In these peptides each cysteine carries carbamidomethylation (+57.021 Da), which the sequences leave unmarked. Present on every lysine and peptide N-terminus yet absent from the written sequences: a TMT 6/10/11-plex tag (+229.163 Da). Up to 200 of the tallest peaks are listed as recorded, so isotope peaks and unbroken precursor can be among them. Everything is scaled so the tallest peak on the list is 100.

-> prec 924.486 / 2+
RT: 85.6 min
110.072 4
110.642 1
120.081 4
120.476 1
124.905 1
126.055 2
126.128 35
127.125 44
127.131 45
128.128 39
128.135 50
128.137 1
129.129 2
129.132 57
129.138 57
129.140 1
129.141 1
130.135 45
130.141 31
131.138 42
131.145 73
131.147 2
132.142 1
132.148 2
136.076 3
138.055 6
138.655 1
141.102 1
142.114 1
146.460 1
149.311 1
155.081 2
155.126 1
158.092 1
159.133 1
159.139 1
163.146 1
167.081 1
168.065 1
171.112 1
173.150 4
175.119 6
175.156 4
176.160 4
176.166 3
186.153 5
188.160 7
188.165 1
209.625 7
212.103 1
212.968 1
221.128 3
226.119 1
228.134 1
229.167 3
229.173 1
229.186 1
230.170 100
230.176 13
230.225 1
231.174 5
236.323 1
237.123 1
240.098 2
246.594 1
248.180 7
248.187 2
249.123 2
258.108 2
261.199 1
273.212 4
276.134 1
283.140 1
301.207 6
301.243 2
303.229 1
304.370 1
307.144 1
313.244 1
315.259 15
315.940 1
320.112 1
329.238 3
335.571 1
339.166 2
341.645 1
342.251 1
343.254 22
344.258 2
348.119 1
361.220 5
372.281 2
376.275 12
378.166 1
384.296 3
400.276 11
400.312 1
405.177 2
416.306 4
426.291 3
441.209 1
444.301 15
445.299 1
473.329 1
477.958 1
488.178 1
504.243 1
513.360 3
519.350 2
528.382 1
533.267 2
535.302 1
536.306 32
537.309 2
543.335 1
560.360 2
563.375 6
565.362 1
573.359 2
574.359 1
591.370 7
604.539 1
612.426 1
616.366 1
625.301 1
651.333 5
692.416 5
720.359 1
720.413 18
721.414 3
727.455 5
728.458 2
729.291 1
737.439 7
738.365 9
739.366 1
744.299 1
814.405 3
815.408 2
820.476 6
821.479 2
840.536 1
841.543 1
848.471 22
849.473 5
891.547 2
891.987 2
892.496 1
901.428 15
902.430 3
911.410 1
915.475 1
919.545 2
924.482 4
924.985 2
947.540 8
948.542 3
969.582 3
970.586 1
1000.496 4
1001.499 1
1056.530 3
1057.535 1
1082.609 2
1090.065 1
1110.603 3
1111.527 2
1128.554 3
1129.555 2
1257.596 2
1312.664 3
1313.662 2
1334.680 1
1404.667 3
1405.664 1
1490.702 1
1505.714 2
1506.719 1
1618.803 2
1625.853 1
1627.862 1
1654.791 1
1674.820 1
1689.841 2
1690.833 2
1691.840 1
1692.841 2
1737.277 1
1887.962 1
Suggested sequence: LTFEQVYSDCK
Conf.: 99%
Alternatives: -
PTMs: only the fixed ones; Explained intensity: 79%; Backbone bonds with an ion: 10 of 10; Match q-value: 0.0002; Order not shown by the fragments: none
Marked peaks:
m/z 120.081: Imm-F
m/z 126.128: reporter ion
m/z 127.125: reporter ion
m/z 127.131: reporter ion
m/z 128.128: reporter ion
m/z 128.135: reporter ion
m/z 128.137: reporter ion
m/z 129.129: reporter ion
m/z 129.132: reporter ion
m/z 129.138: reporter ion
m/z 129.140: reporter ion
m/z 129.141: reporter ion
m/z 130.135: reporter ion
m/z 130.141: reporter ion
m/z 131.138: reporter ion
m/z 131.145: reporter ion
m/z 131.147: reporter ion
m/z 132.142: reporter ion 13C
m/z 132.148: reporter ion 13C
m/z 136.076: Imm-Y
m/z 221.128: int(TF-CO)
m/z 228.134: int(QV)
m/z 230.170: intact tag
m/z 231.174: intact tag 13C
m/z 240.098: int(EQ-H2O)
m/z 249.123: int(TF)
m/z 258.108: int(EQ)
m/z 315.259: a1
m/z 343.254: b1
m/z 344.258: b1 13C
m/z 376.275: y1
m/z 378.166: int(TFE)
m/z 405.177: int(FEQ)
m/z 416.306: a2
m/z 426.291: b2-H2O
m/z 444.301: b2
m/z 504.243: int(FEQV)
m/z 536.306: y2
m/z 537.309: y2 13C
m/z 563.375: a3
m/z 573.359: b3-H2O
m/z 574.359: b3-H2O 13C
m/z 591.370: b3
m/z 651.333: y3
m/z 692.416: a4
m/z 720.359: y4-H2O
m/z 720.413: b4
m/z 721.414: b4 13C
m/z 738.365: y4
m/z 739.366: y4 13C
m/z 820.476: a5
m/z 821.479: a5 13C
m/z 848.471: b5
m/z 849.473: b5 13C
m/z 901.428: y5
m/z 902.430: y5 13C
m/z 915.475: precursor-H2O(2+)
m/z 919.545: a6
m/z 924.482: precursor(2+)
m/z 924.985: precursor(2+) 13C
m/z 947.540: b6
m/z 948.542: b6 13C
m/z 1000.496: y6
m/z 1001.499: y6 13C
m/z 1082.609: a7
m/z 1110.603: b7
m/z 1111.527: y7-NH3
m/z 1128.554: y7
m/z 1129.555: y7 13C
m/z 1257.596: y8
m/z 1312.664: b9
m/z 1313.662: b9 13C
m/z 1404.667: y9
m/z 1405.664: y9 13C
m/z 1505.714: y10
m/z 1506.719: y10 13C

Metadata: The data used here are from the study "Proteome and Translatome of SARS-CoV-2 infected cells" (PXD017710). organism=Homo sapiens. The sample: run type: fraction series; material: cells; fraction: 5. Peptides were produced with trypsin as the protease. Fragment spectra were generated by HCD and measured on Q Exactive HF.